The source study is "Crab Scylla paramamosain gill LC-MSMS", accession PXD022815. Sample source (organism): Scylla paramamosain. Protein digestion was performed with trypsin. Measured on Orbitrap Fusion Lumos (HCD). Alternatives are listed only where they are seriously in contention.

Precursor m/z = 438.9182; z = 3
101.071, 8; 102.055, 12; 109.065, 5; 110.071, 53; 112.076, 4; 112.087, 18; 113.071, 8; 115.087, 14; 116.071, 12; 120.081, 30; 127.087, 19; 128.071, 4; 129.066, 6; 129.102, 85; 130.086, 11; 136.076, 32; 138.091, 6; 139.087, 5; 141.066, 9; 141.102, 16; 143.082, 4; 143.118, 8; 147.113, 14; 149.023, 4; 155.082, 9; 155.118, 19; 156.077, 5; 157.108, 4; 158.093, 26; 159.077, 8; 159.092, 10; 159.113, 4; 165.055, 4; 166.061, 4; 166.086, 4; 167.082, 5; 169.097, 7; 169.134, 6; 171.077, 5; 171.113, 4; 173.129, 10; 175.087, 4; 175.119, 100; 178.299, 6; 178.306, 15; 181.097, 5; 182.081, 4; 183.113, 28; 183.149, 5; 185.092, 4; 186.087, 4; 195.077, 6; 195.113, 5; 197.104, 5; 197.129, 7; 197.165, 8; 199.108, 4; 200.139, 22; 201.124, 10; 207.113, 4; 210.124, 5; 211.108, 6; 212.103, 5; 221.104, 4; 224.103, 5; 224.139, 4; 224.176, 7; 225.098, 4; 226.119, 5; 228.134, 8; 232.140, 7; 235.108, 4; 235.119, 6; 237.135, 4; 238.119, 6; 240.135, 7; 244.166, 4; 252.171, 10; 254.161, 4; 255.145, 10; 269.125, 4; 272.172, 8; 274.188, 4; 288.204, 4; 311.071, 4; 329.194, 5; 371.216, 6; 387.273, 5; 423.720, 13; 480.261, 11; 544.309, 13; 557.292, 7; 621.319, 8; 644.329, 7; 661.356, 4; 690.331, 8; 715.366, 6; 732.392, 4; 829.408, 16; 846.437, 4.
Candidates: {"NLKINASWGRR": "99%"}
Modifications: none; Formula: C57H95N21O15; Monoisotopic mass: 1313.7317 Da; Explained intensity: 28%; Bond coverage: 7 of 10; Neutral mass: 1313.733 Da
Marked peaks:
m/z 175.119: y(1)
m/z 158.093: y(1)-NH3
m/z 200.139: a(2)
m/z 112.087: Imm-R-NH3
m/z 829.408: y(7)-NH3
m/z 423.720: y(7)²⁺
m/z 544.309: y(9)²⁺
m/z 480.261: y(8)²⁺
m/z 159.092: Imm-W
m/z 228.134: b(2)
m/z 557.292: y(4)-NH3
m/z 644.329: y(5)-NH3
m/z 715.366: y(6)-NH3
m/z 211.108: b(2)-NH3
m/z 371.216: b(7)²⁺
m/z 210.124: b(2)-H2O
m/z 846.437: y(7)
m/z 157.108: y(1)-H2O
m/z 661.356: y(5)
m/z 732.392: y(6)